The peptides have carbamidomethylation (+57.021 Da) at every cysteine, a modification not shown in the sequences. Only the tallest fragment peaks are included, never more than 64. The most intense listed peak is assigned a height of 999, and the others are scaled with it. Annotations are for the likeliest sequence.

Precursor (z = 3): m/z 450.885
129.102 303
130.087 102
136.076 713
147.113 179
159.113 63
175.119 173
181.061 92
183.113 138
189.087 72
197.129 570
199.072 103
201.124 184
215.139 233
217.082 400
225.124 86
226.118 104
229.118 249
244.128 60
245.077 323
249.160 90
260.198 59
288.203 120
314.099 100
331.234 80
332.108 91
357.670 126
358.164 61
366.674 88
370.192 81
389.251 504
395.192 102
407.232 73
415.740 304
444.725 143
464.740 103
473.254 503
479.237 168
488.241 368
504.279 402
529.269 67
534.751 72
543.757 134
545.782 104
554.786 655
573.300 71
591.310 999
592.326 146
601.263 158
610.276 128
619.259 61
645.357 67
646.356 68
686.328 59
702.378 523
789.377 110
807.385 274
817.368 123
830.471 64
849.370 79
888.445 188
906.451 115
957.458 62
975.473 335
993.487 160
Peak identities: y1 +R (175.119), y2 +I (288.203), y3 +T (389.251), y4 +D (504.279), y5 +S (591.310), y7 +SE (807.385), y8 +V (906.451), y9 +S (993.487), b2 +LD (229.118), b3 +E (358.164), y4-17^2 (244.128), y5-18 (573.300), y7-18 (789.377), y7-18^2 (395.192), y8-18 (888.445), y8-18^2 (444.725), y9-18 (975.473), y9-18^2 (488.241), y11-18^2 (610.276), a2 (201.124), DES-18 internal (314.099), DES internal (332.108)
Candidate: LDESVSESDTIR [very strong]
Mods: none
Monoisotopic mass: 1349.6311 Da
Share of listed intensity explained: 39%
Bonds covered: 9 of 11
Neutral mass: 1349.633 Da
Residues whose order the peaks leave open: L1-D2, S6-E7

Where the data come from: The sample analysed here came from Homo sapiens. The enzyme used for digestion was trypsin. Acquired with HCD fragmentation.